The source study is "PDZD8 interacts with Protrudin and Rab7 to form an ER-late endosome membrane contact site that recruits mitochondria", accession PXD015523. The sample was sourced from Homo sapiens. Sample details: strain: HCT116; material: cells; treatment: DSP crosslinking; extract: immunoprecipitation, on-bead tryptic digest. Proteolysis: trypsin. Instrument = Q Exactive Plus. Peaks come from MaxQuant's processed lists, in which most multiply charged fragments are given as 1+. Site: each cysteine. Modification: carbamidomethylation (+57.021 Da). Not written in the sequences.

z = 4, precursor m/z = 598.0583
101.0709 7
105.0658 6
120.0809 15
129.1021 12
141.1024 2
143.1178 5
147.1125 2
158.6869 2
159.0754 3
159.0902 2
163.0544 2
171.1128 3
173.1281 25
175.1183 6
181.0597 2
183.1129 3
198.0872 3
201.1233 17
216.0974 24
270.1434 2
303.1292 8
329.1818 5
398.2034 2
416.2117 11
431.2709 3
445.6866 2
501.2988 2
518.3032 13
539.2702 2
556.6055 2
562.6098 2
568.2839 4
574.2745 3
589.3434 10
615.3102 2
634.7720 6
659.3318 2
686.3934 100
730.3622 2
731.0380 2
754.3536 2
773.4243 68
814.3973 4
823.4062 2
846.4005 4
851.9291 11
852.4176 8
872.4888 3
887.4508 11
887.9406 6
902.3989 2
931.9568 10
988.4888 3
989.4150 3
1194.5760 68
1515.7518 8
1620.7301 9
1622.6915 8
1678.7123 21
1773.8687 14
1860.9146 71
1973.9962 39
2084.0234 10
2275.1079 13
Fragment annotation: 686.3934: y7 | 1860.9146: y18 | 773.4243: y8 | 1973.9962: y19 | 173.1281: a2 | 216.0974: internal SQ | 201.1233: b2 | 1773.8687: y17 | 518.3032: y5 | 851.9291: y16^2 | 416.2117: b4 | 887.4508: y17^2 | 2084.0234: y20-H2O | 589.3434: y6 | 303.1292: internal SSQ | 852.4176: b16^2 | 101.0709: immonium Q | 175.1183: y1 | 329.1818: internal SQI | 814.3973: y15-H2O^2 | 568.2839: y16^3 | 431.2709: y4 | 198.0872: internal SQ-H2O | 183.1129: b2-H2O | 159.0754: internal SA | 872.4888: y9 | 823.4062: y15^2 | 398.2034: b4-H2O | 730.3622: y21^3 | 159.0902: immonium W | 270.1434: b3-H2O
Assignment: LSSQISAGEEKWNSVSPASAGKR
P(correct): 0.99
Molecular formula: C101H165N31O36
Calculated monoisotopic mass: 2388.2034 Da
Precursor mass error: +0.3 ppm
Matched intensity: 68%
Bonds covered: 13 of 22
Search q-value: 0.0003
Protein match: Protein LYRIC (MTDH, Q86UE4)
Protein's organism: Homo sapiens
Order not fixed by the main ion series: L1-S2, S3-Q4, E9-S14, A20-K22